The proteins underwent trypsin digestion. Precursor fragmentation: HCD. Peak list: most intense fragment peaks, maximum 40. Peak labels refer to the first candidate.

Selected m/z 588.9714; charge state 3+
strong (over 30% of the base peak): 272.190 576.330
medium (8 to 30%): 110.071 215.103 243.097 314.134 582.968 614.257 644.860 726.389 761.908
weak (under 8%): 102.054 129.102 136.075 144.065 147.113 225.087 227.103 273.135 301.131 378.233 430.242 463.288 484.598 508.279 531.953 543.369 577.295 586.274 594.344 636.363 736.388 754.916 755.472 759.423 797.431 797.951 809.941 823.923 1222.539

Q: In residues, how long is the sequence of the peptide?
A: 15 residues long.

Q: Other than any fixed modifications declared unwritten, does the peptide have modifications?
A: Yes. Present: acetylation on the N-terminus.

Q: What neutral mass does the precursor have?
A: Using (m/z − 1.00728) × 3, the mass is 1763.892 Da.

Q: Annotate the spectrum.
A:
543.369 → y4
272.190 → y4^2
378.233 → y6^2
576.330 → y10^2
644.860 → y11^2
726.389 → y12^2
484.598 → y12^3
761.908 → y13^2
508.279 → y13^3
797.431 → y14^2
531.953 → y14^3
243.097 → b2
314.134 → b3
614.257 → b5
1222.539 → b11
225.087 → b2-H2O
144.065 → a1
215.103 → a2
582.968 → precursor-H2O^3
227.103 → int PE
273.135 → int YH-CO
301.131 → int YH
102.054 → immonium E
110.071 → immonium H
136.075 → immonium Y

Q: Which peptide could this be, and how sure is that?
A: [+42.0106]-EAAYHPEVAPDVRLR
Match confidence: 0.99
Competing matches: nothing close